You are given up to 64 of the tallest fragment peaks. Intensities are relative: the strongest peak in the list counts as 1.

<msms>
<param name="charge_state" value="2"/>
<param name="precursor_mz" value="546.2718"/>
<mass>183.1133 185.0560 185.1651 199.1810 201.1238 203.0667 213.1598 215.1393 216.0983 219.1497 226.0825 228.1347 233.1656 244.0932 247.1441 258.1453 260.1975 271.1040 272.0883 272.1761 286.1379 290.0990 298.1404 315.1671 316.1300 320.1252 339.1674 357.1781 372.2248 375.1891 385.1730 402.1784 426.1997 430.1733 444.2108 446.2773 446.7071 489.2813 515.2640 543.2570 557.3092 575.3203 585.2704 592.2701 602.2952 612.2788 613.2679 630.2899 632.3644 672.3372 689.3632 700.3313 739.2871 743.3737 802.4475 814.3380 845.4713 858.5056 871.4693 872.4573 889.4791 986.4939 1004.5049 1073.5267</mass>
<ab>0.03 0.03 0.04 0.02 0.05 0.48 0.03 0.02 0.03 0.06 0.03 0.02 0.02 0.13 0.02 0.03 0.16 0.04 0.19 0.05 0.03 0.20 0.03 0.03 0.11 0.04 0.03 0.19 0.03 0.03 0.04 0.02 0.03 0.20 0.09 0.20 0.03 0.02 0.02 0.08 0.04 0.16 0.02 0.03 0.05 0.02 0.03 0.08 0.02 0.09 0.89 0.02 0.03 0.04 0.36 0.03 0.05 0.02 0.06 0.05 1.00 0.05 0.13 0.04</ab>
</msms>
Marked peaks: 260.1975 (y_2 +IK), 446.2773 (y_3 +W), 575.3203 (y_4 +E), 689.3632 (y_5 +N), 802.4475 (y_6 +L), 889.4791 (y_7 +S), 1004.5049 (y_8 +D), 203.0667 (b_2 +SD), 290.0990 (b_3 +S), 557.3092 (y_4-H2O), 672.3372 (y_5-NH3), 871.4693 (y_7-H2O), 872.4573 (y_7-NH3), 986.4939 (y_8-H2O), 185.0560 (b_2-H2O), 272.0883 (b_3-H2O), 385.1730 (b_4-H2O), 814.3380 (b_7-H2O), 183.1133 (int SL-H2O), 201.1238 (int SL), 216.0983 (int NE-CO), 226.0825 (int NE-H2O), 228.1347 (int LN), 244.0932 (int NE), 315.1671 (int SLN), 316.1300 (int EW), 339.1674 (int LNE-H2O), 357.1781 (int LNE), 430.1733 (int NEW), 444.2108 (int SLNE), 543.2570 (int LNEW)
ID: SDSLNEWIK
Certainty: 0.99
PTMs: none | Formula: C48H74N12O17 | Intensity explained: 83% | Backbone bonds with an ion: 7 of 8 | Protein match: 26S proteasome regulatory subunit RPN7 (RPN7, Q06103) | Position in protein: 85-93 | Protein's organism: Saccharomyces cerevisiae

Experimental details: Sample organism: Saccharomyces cerevisiae. Sample details: material: affinity pull-down eluate. Peptides were produced with trypsin as the protease. Spectrometer: Orbitrap Fusion Lumos. These are deconvoluted peaks, so an ion of higher charge, the precursor included, can appear at its 1+ m/z.